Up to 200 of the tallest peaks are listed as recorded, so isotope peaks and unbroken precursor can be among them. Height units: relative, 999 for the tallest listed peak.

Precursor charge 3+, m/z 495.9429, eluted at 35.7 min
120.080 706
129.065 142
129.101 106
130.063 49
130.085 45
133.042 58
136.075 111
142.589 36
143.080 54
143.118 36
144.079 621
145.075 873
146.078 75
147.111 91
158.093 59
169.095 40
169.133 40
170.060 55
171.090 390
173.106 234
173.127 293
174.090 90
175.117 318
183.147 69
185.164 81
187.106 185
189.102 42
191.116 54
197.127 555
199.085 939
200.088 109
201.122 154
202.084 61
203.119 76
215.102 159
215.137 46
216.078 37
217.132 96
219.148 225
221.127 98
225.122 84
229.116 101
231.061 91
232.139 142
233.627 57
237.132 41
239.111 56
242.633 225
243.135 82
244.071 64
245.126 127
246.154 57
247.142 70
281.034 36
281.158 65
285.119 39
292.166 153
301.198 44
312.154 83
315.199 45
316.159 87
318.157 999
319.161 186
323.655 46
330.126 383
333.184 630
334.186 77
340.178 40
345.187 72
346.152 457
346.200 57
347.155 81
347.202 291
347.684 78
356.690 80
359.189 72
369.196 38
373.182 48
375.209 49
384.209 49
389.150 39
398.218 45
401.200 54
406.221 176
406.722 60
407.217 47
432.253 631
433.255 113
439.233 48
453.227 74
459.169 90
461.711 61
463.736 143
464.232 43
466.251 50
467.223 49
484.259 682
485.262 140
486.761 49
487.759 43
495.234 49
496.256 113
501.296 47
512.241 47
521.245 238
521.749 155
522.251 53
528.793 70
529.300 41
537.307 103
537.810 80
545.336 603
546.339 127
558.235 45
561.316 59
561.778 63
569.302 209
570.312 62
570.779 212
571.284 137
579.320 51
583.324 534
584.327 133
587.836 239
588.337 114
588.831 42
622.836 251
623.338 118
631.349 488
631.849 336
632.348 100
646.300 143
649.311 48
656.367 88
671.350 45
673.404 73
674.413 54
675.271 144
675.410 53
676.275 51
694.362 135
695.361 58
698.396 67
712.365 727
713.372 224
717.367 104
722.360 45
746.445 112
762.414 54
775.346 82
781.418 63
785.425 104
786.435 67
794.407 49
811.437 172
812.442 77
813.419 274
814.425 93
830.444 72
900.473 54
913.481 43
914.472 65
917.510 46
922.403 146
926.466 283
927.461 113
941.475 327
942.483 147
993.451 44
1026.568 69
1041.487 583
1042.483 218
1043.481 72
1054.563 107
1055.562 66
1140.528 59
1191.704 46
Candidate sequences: unknown

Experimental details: Enzymatic digestion was performed using trypsin. The peptide ions were fragmented by HCD; the mass spectrometer was Orbitrap Exploris 480.